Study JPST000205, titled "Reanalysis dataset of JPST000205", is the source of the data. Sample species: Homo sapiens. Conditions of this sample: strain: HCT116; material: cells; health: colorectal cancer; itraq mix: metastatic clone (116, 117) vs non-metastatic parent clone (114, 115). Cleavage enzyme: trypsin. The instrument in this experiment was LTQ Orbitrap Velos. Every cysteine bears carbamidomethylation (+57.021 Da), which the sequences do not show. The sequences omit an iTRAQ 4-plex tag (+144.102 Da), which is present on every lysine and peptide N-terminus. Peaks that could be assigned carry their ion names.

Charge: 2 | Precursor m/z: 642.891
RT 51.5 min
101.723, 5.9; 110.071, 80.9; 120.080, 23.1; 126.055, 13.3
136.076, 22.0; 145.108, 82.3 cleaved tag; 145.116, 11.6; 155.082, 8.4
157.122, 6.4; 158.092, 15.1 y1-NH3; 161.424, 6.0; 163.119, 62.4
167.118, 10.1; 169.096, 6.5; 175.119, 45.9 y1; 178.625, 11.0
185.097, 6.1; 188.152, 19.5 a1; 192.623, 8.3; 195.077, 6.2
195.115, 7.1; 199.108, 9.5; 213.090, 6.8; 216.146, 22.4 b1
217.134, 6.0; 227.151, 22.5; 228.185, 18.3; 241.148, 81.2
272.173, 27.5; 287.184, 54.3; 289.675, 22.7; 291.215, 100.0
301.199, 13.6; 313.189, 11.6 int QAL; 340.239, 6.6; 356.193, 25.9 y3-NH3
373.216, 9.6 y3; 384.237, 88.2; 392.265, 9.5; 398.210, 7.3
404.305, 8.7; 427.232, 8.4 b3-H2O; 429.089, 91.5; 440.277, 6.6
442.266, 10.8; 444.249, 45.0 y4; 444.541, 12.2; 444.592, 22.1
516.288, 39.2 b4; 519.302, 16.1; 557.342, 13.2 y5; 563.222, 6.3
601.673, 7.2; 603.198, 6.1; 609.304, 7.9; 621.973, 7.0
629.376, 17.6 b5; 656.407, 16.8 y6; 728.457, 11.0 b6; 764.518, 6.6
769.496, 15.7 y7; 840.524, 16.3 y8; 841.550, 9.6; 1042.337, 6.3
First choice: ATQALVLAPTR
Reliability: 99%
Modifications: only the fixed ones; Elemental formula: C54[13C]3H101N16[15N]O16; Intensity explained: 29%; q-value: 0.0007; Protein match: Eukaryotic initiation factor 4A-I (EIF4A1, P60842); Position in protein: 100-110; Observed mass: 1283.767 Da